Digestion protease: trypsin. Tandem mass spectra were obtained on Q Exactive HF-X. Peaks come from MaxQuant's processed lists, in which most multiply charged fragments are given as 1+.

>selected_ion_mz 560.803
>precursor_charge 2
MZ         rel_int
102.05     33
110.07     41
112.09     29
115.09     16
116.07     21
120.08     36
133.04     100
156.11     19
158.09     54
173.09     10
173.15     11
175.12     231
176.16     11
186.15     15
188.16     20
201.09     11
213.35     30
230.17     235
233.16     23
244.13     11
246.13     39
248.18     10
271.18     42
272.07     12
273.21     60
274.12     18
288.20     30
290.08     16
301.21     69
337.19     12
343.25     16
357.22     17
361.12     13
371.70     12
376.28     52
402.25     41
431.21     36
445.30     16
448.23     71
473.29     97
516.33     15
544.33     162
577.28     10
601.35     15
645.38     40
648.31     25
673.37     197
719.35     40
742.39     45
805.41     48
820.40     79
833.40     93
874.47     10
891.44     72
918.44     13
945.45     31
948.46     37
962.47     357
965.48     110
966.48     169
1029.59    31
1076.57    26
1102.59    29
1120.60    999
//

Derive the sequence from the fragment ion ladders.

Given a precursor m/z of 560.803 and a charge of 2+, the neutral mass equals 1119.591 Da.

Start at 19.018 (water plus a proton) and follow the y series from the C-terminus:
y1 175.12: +156.10 = R
y2 288.20: +113.08 = L/I
y3 448.23: +160.03 = C(+57.02)
y4 577.28: +129.05 = E
y5 648.31: +71.03 = A
y6 719.35: +71.04 = A
y7 820.40: +101.05 = T
Remainder from the last y ion to MH+: 300.20 = A with the terminal +229.16

b ions read from the N-terminal end; the starting point is a proton (1.007):
b1 301.21: +300.20 = A with the terminal +229.16
b2 402.25: +101.04 = T
b3 473.29: +71.04 = A
b4 544.33: +71.04 = A
b5 673.37: +129.04 = E
b6 833.40: +160.03 = C(+57.02)
The gap from the last b ion to the whole peptide (MH+, less water) is 269.19, which corresponds to a gap, perhaps L/I + R

Answer: the peptide is [TMT6plex]-ATAAEC[Carbamidomethyl]LR, with calculated mass 1119.591 Da. The ladders do not distinguish L from I.

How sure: secure, 99%
Fragment annotation: precursor at 1120.60 | intact tag at 230.17 | y1 at 175.12 | b5 at 673.37 | b4 at 544.33 | imm. C(cam) at 133.04 | b3 at 473.29 | b6 at 833.40 | y7 at 820.40 | y3 at 448.23 | b1 at 301.21 | a1 at 273.21 | y1-NH3 at 158.09 | a6 at 805.41 | y2-NH3 at 271.18 | b2 at 402.25 | y6 at 719.35 | a5 at 645.38 | y3-NH3 at 431.21 | imm. E at 102.05 | y2 at 288.20 | imm. R-NH3 at 112.09 | y5 at 648.31 | a3 at 445.30 | a4 at 516.33 | internal-AEC[Carbamidomethyl] at 361.12 | internal-TAA at 244.13 | y4 at 577.28